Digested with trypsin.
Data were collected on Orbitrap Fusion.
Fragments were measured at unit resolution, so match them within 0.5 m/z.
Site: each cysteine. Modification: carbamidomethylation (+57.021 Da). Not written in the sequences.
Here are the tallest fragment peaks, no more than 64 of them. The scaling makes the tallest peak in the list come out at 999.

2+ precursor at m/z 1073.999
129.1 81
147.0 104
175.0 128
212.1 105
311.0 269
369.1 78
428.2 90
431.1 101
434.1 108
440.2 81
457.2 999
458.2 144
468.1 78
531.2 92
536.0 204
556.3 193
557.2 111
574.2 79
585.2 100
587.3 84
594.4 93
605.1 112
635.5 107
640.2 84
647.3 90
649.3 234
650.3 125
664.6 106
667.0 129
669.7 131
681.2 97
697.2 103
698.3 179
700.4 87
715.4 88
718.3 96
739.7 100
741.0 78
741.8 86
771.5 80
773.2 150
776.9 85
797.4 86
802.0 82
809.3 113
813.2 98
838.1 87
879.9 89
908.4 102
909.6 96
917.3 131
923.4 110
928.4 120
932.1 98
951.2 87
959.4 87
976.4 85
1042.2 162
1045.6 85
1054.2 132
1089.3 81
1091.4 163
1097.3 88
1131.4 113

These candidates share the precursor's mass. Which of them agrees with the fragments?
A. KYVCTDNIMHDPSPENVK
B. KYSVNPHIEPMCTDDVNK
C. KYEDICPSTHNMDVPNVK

Pick C, KYEDICPSTHNMDVPNVK.

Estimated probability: 99%
Fragment ions: 147.0 y1; 440.2 y4-17; 457.2 y4; 458.2 y4 13C; 536.0 b4; 556.3 y5; 649.3 b5; 650.3 b5 13C; 741.0 y13-18^2+; 809.3 b6; 928.4 y16^2+; 976.4 b8-17